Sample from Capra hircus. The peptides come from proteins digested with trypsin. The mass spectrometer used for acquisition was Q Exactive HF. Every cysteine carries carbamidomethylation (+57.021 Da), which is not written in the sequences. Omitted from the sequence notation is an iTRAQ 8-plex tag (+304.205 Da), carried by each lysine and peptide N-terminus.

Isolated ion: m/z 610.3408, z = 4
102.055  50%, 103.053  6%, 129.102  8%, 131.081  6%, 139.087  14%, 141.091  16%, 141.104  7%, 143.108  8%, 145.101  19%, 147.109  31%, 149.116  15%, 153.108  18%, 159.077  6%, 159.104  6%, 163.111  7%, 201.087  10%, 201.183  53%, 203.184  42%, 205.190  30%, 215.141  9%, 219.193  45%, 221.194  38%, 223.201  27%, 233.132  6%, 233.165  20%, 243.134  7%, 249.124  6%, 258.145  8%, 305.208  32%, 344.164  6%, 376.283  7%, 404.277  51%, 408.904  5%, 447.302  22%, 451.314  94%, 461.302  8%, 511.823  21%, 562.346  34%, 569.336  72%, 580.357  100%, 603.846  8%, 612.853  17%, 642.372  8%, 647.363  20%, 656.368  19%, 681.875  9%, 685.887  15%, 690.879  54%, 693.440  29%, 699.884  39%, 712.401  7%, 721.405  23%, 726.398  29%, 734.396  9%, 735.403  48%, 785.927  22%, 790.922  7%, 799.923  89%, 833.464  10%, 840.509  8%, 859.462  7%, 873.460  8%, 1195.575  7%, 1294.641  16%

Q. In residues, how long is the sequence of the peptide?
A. 14 residues.

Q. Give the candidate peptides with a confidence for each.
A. VGKEDSSSAEFLEK - 0.99

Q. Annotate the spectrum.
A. {"y1": 451.314, "y2": 580.357, "y3": 693.440, "y4": 840.509, "b1": 404.277, "b2": 461.302, "b3^2": 447.302, "b4^2": 511.823, "b5^2": 569.336, "b6^2": 612.853, "b7^2": 656.368, "b8^2": 699.884, "b9^2": 735.403, "b10^2": 799.923, "b11^2": 873.460, "y2-H2O": 562.346, "b6-H2O^2": 603.846, "b7-H2O^2": 647.363, "b8-H2O^2": 690.879, "b9-H2O^2": 726.398, "b10-H2O^2": 790.922, "a1": 376.283, "internal SA-CO": 131.081, "internal SA": 159.077, "internal AE": 201.087, "internal LE": 243.134, "internal GKED": 734.396, "Imm-E": 102.055, "tag ion": 305.208}

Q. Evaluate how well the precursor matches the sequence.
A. Calculated m/z 610.3440 implies an error of -5.2 ppm.

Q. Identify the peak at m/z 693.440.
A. The ion at m/z 693.440 is y3, corresponding to the last 3 residues (LEK), charge 1+.